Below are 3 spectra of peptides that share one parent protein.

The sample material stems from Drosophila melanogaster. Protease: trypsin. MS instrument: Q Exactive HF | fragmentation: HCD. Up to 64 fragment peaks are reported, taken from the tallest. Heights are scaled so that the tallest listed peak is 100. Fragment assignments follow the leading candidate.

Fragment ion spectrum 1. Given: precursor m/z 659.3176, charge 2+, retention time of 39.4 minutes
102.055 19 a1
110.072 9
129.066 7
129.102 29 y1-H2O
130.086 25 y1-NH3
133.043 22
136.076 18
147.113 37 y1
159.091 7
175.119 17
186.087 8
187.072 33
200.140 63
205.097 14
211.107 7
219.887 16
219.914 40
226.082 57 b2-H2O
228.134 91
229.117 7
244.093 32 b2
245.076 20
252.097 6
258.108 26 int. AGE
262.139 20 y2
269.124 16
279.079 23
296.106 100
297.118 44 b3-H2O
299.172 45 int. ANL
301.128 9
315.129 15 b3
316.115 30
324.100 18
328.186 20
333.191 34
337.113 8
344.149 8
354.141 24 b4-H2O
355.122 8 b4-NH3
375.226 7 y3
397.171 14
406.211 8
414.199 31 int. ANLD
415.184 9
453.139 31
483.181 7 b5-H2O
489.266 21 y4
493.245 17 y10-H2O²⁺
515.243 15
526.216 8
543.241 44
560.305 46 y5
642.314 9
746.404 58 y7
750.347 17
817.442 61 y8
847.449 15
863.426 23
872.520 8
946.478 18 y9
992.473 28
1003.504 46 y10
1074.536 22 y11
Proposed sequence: ENAGEASVANLDK (0.99)

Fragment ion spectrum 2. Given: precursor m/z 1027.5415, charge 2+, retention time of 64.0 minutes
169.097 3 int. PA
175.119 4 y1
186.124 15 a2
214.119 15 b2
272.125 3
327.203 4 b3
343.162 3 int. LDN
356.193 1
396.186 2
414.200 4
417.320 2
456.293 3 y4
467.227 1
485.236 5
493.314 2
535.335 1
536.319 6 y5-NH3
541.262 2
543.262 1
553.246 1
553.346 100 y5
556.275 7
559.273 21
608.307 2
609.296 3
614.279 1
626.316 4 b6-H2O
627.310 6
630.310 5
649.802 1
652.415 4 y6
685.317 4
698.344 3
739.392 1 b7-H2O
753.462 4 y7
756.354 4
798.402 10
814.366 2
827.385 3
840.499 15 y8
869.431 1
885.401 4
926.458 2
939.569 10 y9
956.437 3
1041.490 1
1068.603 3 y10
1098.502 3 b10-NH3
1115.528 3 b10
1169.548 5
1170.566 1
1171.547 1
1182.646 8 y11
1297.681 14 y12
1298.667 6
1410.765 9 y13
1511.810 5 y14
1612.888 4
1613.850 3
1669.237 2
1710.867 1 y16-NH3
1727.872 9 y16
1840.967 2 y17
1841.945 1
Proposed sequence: NVIDTTLDNEVSTVPPAIR (0.99)

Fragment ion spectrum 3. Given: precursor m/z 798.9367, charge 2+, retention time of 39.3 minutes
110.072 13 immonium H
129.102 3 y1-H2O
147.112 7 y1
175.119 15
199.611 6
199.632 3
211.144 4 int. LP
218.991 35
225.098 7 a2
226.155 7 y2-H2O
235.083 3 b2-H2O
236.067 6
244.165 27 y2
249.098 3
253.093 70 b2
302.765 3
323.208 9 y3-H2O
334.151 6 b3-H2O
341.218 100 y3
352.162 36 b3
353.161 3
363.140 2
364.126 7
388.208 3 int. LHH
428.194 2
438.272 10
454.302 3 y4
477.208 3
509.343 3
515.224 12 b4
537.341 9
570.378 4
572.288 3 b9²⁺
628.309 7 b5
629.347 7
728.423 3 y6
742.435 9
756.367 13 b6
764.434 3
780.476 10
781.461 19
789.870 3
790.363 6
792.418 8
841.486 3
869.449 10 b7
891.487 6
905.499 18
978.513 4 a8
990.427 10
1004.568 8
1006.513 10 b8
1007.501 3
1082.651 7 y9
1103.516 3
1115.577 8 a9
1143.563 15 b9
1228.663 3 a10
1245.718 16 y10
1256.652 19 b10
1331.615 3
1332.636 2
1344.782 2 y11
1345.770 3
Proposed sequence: DHVYLQLHHLPPK (0.99)

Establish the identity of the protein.
Succinate dehydrogenase [ubiquinone] flavoprotein subunit, mitochondrial (SdhA, Q94523).

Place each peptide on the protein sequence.
DHVYLQLHHLPPK (359-371), ENAGEASVANLDK (484-496), NVIDTTLDNEVSTVPPAIR (641-659).

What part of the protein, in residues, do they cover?
A total of 45 of 661 residues (7%).